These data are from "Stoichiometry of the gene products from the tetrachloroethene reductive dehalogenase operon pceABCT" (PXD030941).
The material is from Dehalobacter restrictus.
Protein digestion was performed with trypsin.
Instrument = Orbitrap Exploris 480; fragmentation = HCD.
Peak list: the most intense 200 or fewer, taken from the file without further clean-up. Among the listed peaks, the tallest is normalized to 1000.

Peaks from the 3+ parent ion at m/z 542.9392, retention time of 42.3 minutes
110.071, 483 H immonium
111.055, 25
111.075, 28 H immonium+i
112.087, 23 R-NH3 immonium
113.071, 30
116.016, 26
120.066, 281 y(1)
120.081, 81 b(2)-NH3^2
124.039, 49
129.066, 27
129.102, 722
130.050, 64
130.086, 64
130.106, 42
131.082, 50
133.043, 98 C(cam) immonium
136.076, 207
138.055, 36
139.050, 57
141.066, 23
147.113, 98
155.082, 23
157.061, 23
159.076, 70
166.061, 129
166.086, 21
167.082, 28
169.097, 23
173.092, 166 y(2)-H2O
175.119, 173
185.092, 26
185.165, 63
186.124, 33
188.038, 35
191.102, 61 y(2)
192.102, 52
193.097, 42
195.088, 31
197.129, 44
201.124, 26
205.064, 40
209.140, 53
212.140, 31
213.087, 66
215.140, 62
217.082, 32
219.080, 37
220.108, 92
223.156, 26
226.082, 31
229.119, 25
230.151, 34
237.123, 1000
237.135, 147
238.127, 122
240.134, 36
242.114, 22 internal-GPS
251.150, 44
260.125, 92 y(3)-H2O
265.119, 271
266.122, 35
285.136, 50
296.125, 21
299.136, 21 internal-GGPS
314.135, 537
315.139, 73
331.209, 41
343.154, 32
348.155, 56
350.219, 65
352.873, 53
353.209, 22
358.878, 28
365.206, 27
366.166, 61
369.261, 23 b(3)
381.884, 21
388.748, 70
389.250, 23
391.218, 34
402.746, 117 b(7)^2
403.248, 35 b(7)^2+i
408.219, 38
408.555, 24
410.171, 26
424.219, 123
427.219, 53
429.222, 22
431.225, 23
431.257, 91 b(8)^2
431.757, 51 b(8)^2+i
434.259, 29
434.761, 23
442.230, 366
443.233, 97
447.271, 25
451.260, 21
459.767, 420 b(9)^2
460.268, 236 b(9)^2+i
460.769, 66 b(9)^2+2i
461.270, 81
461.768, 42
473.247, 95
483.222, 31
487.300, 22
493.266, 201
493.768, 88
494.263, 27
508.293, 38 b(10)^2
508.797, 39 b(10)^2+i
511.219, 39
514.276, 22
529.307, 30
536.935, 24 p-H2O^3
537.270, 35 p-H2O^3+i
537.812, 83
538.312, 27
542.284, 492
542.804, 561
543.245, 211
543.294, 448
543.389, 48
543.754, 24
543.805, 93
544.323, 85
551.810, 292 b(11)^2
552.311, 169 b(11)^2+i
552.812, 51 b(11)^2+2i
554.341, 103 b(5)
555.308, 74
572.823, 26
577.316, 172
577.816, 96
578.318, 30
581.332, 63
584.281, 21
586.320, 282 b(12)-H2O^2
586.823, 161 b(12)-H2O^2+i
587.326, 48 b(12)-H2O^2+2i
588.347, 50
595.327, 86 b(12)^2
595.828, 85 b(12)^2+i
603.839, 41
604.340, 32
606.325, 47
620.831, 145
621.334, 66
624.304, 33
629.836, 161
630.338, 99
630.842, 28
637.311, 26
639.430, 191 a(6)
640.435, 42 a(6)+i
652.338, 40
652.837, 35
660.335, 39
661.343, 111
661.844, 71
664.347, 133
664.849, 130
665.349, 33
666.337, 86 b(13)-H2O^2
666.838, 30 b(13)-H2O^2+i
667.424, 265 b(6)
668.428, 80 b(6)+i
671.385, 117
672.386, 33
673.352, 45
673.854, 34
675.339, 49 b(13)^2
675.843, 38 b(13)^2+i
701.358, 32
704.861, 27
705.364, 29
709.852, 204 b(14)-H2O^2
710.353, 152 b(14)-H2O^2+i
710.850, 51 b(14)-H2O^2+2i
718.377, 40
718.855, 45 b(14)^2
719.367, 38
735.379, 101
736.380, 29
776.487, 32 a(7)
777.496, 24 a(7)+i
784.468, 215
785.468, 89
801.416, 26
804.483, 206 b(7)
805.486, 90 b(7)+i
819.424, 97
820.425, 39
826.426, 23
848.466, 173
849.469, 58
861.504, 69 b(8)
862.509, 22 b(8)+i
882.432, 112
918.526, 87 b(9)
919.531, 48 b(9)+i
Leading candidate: RVLGQLHGGPSSC[Carbamidomethyl]SAT (confidence 99%)
Modifications: carbamidomethylation on C13
Monoisotopic mass: 1625.7944 Da
Neutral mass: 1625.796 Da
Peptide ends: one end was not made by the enzyme
Order not shown by the fragments: R1-L3, G4-Q5